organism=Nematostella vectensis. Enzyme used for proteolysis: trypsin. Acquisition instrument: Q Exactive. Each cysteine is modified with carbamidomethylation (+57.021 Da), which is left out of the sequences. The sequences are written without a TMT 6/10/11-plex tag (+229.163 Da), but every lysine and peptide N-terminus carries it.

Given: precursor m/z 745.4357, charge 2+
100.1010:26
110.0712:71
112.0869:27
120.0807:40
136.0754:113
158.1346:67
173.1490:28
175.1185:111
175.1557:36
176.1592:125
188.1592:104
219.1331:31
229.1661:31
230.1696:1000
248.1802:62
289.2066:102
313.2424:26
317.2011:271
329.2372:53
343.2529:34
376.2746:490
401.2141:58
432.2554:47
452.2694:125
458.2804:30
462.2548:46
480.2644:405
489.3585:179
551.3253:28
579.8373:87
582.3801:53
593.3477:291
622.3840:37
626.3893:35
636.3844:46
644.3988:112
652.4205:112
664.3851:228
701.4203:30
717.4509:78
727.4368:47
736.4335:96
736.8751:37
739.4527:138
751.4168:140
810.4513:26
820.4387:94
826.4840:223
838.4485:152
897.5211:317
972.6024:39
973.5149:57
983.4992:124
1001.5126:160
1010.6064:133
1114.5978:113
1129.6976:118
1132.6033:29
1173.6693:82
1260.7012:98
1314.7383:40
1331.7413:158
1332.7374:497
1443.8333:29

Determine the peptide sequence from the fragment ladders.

From precursor m/z 745.4357 and charge 2+, the neutral mass comes to 1488.857 Da.

The y ladder begins at 19.018 (water plus a proton) and is read from the C-terminus:
y1 376.2746: +357.2568 = K(+229.16)
y2 489.3585: +113.0839 = L/I
y3 652.4205: +163.0620 = Y
y4 739.4527: +87.0322 = S
y5 826.4840: +87.0313 = S
y6 897.5211: +71.0371 = A
y7 1010.6064: +113.0853 = L/I
y8 1173.6693: +163.0629 = Y
From the final y ion to the full peptide (MH+): 316.19 = S with the terminal +229.16

b series, reading in from the N-terminus, initial value a proton (1.007):
b1 317.2011: +316.1938 = S with the terminal +229.16
b2 480.2644: +163.0633 = Y
b3 593.3477: +113.0833 = L/I
b4 664.3851: +71.0374 = A
b5 751.4168: +87.0317 = S
b6 838.4485: +87.0317 = S
b7 1001.5126: +163.0641 = Y
b8 1114.5978: +113.0852 = L/I
Last b -> MH+ - H2O (whole peptide): 357.26 = K(+229.16)

Record: peptide SYIASSYIK, matched; mass 1488.859 Da, calculated. Note that the steps do not separate L from I.

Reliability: 99%
Annotation: 376.2746 = y1, 489.3585 = y2, 652.4205 = y3, 739.4527 = y4, 826.4840 = y5, 897.5211 = y6, 1010.6064 = y7, 1173.6693 = y8, 317.2011 = b1, 480.2644 = b2, 593.3477 = b3, 664.3851 = b4, 751.4168 = b5, 838.4485 = b6, 1001.5126 = b7, 1114.5978 = b8, 462.2548 = b2-H2O, 820.4387 = b6-H2O, 983.4992 = b7-H2O, 289.2066 = a1, 452.2694 = a2, 810.4513 = a6, 973.5149 = a7, 736.4335 = precursor-H2O 2+, 136.0754 = Imm-Y, 230.1696 = intact tag